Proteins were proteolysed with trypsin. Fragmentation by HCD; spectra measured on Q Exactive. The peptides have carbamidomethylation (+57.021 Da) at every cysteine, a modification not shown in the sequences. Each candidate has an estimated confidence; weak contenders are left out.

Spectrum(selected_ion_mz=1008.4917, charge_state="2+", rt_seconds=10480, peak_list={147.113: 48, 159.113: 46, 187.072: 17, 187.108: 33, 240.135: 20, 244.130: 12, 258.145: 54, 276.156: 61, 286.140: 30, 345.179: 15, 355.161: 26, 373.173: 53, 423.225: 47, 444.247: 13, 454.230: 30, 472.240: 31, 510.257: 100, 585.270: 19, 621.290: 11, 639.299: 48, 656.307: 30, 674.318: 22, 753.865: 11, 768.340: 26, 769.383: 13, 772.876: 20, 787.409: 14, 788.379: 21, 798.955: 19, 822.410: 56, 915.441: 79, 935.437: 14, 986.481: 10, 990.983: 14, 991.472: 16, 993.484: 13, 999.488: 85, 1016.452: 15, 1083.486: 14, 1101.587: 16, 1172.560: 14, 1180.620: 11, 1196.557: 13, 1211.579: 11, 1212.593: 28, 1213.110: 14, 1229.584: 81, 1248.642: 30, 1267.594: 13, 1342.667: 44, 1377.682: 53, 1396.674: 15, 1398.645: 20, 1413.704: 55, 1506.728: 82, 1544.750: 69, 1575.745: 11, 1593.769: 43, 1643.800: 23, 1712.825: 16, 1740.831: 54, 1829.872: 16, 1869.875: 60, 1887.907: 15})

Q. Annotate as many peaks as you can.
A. 147.113 y1 +K | 276.156 y2 +Q[+0.9840] | 423.225 y3 +F | 510.257 y4 +S | 639.299 y5 +E | 768.340 y6 +E | 1016.452 y8 +TF | 1172.560 y9 +R | 1229.584 y10 +G | 1342.667 y11 +I | 1413.704 y12 +A | 1544.750 y13 +M | 772.876 y13++ | 1643.800 y14 +V | 822.410 y14++ | 1829.872 y16 +GE | 915.441 y16++ | 187.108 b2 +SV | 244.130 b3 +G | 373.173 b4 +E | 472.240 b5 +V | 674.318 b7 +MA | 787.409 b8 +I | 1248.642 b12 | 1377.682 b13 +E | 1506.728 b14 +E | 753.865 b14++ | 1593.769 b15 +S | 1740.831 b16 +F | 1869.875 b17 +Q[+0.9840] | 935.437 b17++ | 258.145 y2-H2O | 621.290 y5-H2O | 1211.579 y10-H2O | 1396.674 y12-NH3 | 355.161 b4-H2O | 454.230 b5-H2O | 585.270 b6-H2O | 656.307 b7-H2O | 1575.745 b15-H2O | 788.379 b15-H2O++ | 159.113 a2 | 345.179 a4 | 444.247 a5 | 1712.825 a16 | 999.488 parent-H2O++ | 187.072 internal GE | 286.140 internal VGE

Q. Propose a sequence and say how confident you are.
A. SVGEVMAIGRTFEESFQ[+0.9840]K
Probability: 0.99

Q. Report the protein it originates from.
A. Carbamoyl-phosphate synthase [ammonia], mitochondrial (Cps1, Q8C196), residues 794 to 811.

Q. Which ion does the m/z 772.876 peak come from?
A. The peak at m/z 772.876 belongs to y13++, i.e. the last 13 residues (MAIGRTFEESFQK), charge 2+.

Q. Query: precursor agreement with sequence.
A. From the calculated m/z, 1008.4908, an error of +0.9 ppm follows.